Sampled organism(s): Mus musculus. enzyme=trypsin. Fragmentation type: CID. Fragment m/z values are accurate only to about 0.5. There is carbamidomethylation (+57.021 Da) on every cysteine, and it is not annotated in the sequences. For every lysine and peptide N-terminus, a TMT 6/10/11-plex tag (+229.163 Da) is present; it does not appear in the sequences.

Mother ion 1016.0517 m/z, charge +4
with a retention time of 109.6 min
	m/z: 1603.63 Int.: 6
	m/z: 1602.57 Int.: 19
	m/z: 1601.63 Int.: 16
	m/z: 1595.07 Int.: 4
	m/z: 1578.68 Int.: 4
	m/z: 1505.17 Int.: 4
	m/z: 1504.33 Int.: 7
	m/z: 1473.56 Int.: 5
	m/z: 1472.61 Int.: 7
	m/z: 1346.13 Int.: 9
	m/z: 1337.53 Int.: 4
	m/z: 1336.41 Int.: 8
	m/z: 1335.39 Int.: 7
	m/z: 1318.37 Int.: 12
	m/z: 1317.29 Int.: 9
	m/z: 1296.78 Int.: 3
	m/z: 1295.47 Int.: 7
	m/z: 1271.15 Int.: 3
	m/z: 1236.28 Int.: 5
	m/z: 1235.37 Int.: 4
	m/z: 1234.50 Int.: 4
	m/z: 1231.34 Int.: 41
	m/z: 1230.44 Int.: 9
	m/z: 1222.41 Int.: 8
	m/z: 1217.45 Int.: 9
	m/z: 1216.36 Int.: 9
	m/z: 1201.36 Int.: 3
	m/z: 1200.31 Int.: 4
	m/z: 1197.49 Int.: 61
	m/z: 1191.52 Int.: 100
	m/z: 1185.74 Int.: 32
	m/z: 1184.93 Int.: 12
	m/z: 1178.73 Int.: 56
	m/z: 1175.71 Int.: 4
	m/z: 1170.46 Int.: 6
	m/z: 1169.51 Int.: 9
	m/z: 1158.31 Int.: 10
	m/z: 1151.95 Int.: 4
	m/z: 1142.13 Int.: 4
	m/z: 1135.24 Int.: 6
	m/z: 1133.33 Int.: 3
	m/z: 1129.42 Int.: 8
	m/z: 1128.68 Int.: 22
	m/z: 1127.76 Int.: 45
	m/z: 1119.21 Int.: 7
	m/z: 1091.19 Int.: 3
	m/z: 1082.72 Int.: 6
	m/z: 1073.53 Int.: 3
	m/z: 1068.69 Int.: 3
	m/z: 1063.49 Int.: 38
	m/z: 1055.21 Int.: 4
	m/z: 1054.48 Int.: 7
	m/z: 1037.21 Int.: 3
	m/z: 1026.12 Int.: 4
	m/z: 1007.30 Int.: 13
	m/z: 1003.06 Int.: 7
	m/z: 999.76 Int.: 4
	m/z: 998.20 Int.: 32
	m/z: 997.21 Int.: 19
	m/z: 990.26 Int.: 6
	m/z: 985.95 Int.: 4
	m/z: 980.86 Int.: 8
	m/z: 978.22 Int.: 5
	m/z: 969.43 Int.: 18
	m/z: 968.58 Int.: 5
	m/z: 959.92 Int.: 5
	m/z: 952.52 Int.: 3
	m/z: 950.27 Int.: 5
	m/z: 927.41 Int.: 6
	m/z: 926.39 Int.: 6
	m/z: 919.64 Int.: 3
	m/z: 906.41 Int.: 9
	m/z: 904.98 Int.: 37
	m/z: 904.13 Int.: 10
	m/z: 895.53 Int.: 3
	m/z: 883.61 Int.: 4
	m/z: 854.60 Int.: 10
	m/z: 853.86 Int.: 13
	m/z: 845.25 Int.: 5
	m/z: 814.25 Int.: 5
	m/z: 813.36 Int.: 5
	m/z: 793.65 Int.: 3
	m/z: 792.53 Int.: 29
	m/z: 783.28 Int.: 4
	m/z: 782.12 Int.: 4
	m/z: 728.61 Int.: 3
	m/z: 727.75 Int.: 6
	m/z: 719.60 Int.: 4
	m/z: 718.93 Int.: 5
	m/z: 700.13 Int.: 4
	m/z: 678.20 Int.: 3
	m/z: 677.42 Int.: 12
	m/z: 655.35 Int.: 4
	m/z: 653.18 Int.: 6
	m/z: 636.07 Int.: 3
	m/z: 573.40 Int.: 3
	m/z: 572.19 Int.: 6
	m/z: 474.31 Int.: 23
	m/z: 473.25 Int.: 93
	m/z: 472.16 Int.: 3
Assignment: ELDILLQDTTTEPLSLLETPQETTLYTNSVPK
Match confidence: 0.99
Molecular formula: C175[13C]8H300N38[15N]2O62 | Theoretical neutral mass: 4060.1761 Da | Precursor error: +0.4 ppm | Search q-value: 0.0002 | Species: Mus musculus | Neutral mass: 4060.178 Da
Identified fragments: 473.25 is y2, 853.86 is y13^2, 904.98 is y14^2, 969.43 is y15^2, 1230.44 is y20^2, 472.16 is b2, 813.36 is b5, 1601.63 is b12, 1063.49 is b17^2, 1127.76 is b18^2, 1169.51 is b8 or b19-H2O^2, 1346.13 is y22^2 or b22-H2O^2, 474.31 is y2 13C, 1602.57 is b12 13C